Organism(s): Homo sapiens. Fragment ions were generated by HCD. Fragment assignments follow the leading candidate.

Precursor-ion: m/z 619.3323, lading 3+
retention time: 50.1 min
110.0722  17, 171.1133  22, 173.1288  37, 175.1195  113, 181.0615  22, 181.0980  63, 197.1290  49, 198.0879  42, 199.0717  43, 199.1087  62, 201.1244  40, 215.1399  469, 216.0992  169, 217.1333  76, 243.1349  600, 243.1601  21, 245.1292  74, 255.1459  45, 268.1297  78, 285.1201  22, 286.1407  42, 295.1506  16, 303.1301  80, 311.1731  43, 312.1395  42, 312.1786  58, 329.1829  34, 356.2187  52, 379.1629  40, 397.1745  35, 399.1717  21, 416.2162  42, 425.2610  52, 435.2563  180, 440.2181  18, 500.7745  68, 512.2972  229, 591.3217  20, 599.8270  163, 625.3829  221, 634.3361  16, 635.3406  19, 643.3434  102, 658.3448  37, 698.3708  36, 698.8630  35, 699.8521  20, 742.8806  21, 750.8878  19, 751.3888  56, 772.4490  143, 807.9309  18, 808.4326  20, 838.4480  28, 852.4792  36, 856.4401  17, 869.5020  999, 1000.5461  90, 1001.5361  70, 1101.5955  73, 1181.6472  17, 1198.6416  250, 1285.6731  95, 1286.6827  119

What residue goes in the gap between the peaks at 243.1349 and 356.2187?
Gap 113.0838: leucine or isoleucine (L/I), residue mass 113.0841.

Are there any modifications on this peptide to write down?
No modification to report.

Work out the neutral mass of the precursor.
Take the m/z, subtract 1.00728, multiply what remains by 3, and you get 1854.975 Da.

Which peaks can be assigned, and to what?
y(1) +R: 175.1195
y(2) +H: 312.1786
y(3) +L: 425.2610
y(4) +S: 512.2972
y(5) +L: 625.3829
y(6) +F: 772.4490
y(7) +P: 869.5020
y(7)(2+): 435.2563
y(8) +M: 1000.5461
y(8)(2+): 500.7745
y(9) +T: 1101.5955
y(10) +P: 1198.6416
y(10)(2+): 599.8270
y(11) +S: 1285.6731
y(11)(2+): 643.3434
y(13)(2+) +SQ: 750.8878
b(2) +LE: 243.1349
b(3) +I: 356.2187
b(6) +SQS: 658.3448
b(8) +PT: 856.4401
y(2)-NH3: 295.1506
y(7)-NH3: 852.4792
y(10)-NH3(2+): 591.3217
y(11)-H2O(2+): 634.3361
y(12)-H2O(2+): 698.3708
y(12)-NH3(2+): 698.8630
a(2): 215.1399
PT-CO internal: 171.1133
IS-CO internal: 173.1288
PT-H2O internal: 181.0980
SQ-H2O internal: 198.0879
PT internal: 199.1087
IS internal: 201.1244
SQ internal: 216.0992
PF-CO internal: 217.1333
PF internal: 245.1292
SPT-H2O internal: 268.1297
SQS-H2O internal: 285.1201
SPT internal: 286.1407
SQS internal: 303.1301
ISQ-H2O internal: 311.1731
ISQ internal: 329.1829
ISQS internal: 416.2162
imm(H): 110.0722
y(11) isotope: 1286.6827

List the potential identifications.
LEISQSPTMPFLSLHR
Match confidence: high, 99%

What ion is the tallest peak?
m/z 869.5020 is labelled y(7), which refers to the last 7 residues (PFLSLHR), charge 1+.

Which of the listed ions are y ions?
y1, y2, y3, y4, y5, y6, y7, y8, y9, y10, y11 and y13.